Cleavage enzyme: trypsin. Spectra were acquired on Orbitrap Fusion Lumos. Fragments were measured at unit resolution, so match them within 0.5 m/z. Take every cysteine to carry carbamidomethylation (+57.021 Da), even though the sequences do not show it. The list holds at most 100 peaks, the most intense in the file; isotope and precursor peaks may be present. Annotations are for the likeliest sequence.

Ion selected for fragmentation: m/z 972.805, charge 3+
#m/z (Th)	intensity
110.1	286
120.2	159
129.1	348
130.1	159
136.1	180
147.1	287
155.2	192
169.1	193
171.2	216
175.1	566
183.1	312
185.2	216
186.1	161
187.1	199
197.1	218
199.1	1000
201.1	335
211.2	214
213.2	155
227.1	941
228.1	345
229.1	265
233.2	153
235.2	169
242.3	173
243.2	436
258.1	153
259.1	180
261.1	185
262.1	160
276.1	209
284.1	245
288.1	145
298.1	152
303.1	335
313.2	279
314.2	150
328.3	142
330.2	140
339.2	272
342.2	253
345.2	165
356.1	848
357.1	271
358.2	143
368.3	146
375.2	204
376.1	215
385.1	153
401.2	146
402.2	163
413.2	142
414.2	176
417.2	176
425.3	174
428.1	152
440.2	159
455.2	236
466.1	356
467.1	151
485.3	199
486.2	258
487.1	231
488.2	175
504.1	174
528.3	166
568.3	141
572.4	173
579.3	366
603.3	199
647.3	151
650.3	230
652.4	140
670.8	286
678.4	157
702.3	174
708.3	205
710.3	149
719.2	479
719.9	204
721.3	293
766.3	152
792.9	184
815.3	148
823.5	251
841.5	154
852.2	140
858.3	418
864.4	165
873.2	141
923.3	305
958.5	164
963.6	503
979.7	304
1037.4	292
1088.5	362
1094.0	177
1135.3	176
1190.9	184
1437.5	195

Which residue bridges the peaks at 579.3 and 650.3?
The difference is 71.0, which corresponds to alanine (A), residue mass 71.0.

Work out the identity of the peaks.
* 175.1 = y1 +R
* 303.1 = y2 +Q
* 466.1 = y3 +Y
* 579.3 = y4 +L
* 650.3 = y5 +A
* 721.3 = y6 +A
* 858.3 = y7 +H
* 1088.5 = y9 +TE
* 670.8 = y11++ +HD
* 1437.5 = y12 +P
* 719.2 = y12++
* 792.9 = y13++ +F
* 923.3 = y15++ +TC
* 979.7 = y16++ +I
* 1037.4 = y17++ +D
* 1094.0 = y18++ +L
* 227.1 = b2 +LL
* 356.1 = b3 +E
* 455.2 = b4 +V
* 958.5 = b8
* 199.1 = a2
* 110.1 = Imm-H
* 136.1 = Imm-Y
* 357.1 = b3 iso1
* 467.1 = y3 iso1

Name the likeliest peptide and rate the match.
#1 LLEVQM[+15.9949]LDITCFPHDTEHAALYQR	0.99

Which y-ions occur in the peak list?
y1, y2, y3, y4, y5, y6, y7, y9, y11, y12, y13, y15, y16, y17 and y18.

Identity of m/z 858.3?
m/z 858.3 is due to y7, that is, the last 7 residues (HAALYQR), charge 1+.

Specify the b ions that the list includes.
b2, b3, b4 and b8.